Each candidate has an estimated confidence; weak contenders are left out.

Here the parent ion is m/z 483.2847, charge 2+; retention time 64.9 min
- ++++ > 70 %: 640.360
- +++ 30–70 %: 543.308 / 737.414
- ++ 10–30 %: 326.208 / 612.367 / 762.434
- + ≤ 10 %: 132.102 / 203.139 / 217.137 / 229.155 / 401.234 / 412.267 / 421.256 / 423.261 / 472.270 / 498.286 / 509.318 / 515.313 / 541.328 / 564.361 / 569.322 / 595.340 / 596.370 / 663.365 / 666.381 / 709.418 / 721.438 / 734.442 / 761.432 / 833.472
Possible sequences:
1. MIRAAPPPL	very high, 99%
PTMs: none
Elemental formula: C44H76N12O10S
Error: +2.1 ppm
Matched intensity: 84%
Precursor neutral mass: 964.555 Da
Order not fixed by the main ion series: M1-I2
Peaks accounted for: y1 132.102, y2 229.155, y3 326.208, y4 423.261, y7 721.438, b3 401.234, b4 472.270, b5 543.308, b6 640.360, b7 737.414, a2 217.137, a5 515.313, a6 612.367, a7 709.418, internal IRAA 412.267

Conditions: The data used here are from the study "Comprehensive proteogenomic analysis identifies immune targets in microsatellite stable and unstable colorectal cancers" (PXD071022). Origin (species): Homo sapiens. Sample details: material: primary tumor tissue (colon); clinical group: colorectal adenocarcinoma; extract: HLA class I peptides (W6/32 immunoprecipitation). The peptides under study were measured in the absence of a protease digestion step. MS/MS acquired on Orbitrap Ascend.